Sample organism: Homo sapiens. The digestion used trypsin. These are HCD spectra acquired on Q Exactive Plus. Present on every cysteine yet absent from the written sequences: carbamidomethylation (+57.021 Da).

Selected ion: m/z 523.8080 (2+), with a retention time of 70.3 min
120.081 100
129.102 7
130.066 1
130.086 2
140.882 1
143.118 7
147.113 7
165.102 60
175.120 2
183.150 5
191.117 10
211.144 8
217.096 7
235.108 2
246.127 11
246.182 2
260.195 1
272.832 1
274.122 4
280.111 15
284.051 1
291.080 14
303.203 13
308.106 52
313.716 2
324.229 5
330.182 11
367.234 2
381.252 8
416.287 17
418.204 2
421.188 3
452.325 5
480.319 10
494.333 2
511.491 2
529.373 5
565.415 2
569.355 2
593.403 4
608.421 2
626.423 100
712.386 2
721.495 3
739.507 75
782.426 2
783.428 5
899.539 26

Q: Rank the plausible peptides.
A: FCLPILGVK 99%

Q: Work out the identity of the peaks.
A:
120.081: immonium F
626.423: y6
739.507: y7
308.106: b2
899.539: y8
416.287: y4
280.111: a2
303.203: y3
246.127: CL-CO internal
480.319: PILGV internal
381.252: PILG internal
211.144: LP internal
147.113: y1
129.102: y1-H2O
183.150: LP-CO internal
324.229: LPI internal
529.373: y5
783.428: b7-H2O
274.122: CL internal
421.188: b3
313.716: y6++
130.086: y1-NH3
246.182: y2

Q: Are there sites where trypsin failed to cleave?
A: None.

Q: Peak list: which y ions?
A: y1, y2, y3, y4, y5, y6, y7 and y8.

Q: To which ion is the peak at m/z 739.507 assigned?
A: m/z 739.507 is y7: the last 7 residues (LPILGVK), charge 1+.

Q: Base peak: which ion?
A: The signal at m/z 120.081 is annotated immonium F: the immonium ion of phenylalanine.